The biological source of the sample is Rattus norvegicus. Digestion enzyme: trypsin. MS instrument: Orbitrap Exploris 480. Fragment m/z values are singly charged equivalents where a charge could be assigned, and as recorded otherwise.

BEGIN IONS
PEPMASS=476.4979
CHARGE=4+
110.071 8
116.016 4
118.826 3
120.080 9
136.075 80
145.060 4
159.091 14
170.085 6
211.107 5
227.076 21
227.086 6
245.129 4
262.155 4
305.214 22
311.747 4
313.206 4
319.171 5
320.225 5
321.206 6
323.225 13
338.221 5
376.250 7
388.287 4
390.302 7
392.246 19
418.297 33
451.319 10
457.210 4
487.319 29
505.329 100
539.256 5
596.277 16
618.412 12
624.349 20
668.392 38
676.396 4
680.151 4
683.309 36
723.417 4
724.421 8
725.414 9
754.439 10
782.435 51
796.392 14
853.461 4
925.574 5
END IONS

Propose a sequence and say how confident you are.
[+304.2071]-ISIGGGSC[+57.0215]AISGGYGSR, 0.99

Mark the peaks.
505.33,b2
136.08,immonium Y
683.31,y7
418.30,b1
487.32,b2-H2O
305.21,whole tag
596.28,y6
796.39,y8
618.41,b3
390.30,a1
539.26,y5
319.17,y3
145.06,internal-GS

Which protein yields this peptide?
Keratin, type II cytoskeletal 6A (KRT6A, P02538, Homo sapiens), residues 70 to 86 (not unique: other genes encoding it, 1).

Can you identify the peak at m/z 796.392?
m/z 796.392 is y8: the last 8 residues (ISGGYGSR), charge 1+.